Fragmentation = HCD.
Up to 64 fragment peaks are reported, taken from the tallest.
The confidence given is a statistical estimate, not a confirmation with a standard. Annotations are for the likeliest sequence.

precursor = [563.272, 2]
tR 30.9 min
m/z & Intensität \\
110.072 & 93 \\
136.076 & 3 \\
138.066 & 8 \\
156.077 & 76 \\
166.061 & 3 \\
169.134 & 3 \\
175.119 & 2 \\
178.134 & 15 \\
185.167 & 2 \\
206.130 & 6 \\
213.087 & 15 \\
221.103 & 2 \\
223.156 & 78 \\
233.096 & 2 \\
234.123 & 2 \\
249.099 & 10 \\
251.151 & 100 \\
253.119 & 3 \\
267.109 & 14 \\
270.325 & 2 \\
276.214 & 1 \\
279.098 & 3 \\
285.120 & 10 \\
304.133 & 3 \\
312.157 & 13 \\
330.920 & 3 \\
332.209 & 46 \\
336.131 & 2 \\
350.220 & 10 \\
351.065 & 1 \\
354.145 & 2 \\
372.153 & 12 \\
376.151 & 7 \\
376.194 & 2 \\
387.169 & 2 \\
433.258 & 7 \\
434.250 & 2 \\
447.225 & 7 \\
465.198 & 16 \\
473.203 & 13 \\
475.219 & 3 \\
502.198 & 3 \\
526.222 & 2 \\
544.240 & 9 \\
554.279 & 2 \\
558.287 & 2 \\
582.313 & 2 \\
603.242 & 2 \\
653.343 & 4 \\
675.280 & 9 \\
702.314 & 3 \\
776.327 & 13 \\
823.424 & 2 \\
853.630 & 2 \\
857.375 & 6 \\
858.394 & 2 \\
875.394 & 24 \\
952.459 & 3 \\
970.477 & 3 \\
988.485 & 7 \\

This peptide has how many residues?
Number of residues: 10.

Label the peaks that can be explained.
156.077: y1 +H, 285.120: y2 +E, 372.153: y3 +S, 473.203: y4 +T, 544.240: y5 +A, 675.280: y6 +M, 776.327: y7 +T, 875.394: y8 +V, 988.485: y9 +L, 251.151: b2 +HL, 350.220: b3 +V, 582.313: b5 +TM, 653.343: b6 +A, 970.477: b9 +TSE, 138.066: y1-H2O, 267.109: y2-H2O, 354.145: y3-H2O, 526.222: y5-H2O, 857.375: y8-H2O, 332.209: b3-H2O, 433.258: b4-H2O, 823.424: b8-H2O, 952.459: b9-H2O, 223.156: a2, 233.096: int. TM, 304.133: int. TMA, 110.072: imm(H)

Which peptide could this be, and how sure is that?
HLVTMATSEH
P(correct): 99%

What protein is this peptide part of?
Rap1 GTPase-GDP dissociation stimulator 1 (RAP1GDS1, P52306), residues 494 to 503.